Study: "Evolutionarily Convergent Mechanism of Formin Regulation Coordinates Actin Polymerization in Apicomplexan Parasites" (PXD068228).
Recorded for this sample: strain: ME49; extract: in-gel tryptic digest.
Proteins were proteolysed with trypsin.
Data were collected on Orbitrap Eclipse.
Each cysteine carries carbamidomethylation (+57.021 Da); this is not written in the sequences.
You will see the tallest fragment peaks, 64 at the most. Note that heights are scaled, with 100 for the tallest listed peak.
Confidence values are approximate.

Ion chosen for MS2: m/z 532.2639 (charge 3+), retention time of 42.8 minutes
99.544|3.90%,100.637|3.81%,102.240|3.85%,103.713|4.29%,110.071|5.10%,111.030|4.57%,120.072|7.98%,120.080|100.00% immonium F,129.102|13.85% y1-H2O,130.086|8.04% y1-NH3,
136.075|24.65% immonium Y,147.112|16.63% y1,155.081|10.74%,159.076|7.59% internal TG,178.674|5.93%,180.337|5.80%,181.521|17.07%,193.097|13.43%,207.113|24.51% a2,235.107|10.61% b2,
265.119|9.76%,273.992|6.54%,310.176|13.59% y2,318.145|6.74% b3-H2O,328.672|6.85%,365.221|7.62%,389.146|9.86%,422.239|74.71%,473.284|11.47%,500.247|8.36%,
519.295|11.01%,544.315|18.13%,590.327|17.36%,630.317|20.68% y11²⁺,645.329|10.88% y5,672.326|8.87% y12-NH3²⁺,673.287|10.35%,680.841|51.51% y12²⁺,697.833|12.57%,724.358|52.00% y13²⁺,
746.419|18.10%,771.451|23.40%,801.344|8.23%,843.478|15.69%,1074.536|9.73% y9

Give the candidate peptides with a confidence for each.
{"FSTGQSDKVTSFYK": "firm, 99%"}

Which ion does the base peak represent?
m/z 120.080 is assigned as immonium F, that is, the immonium ion of phenylalanine.

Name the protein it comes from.
E3 UFM1-protein ligase 1-like N-terminal domain-containing protein (TGME49_222360, S8GU11), residues 237 to 250.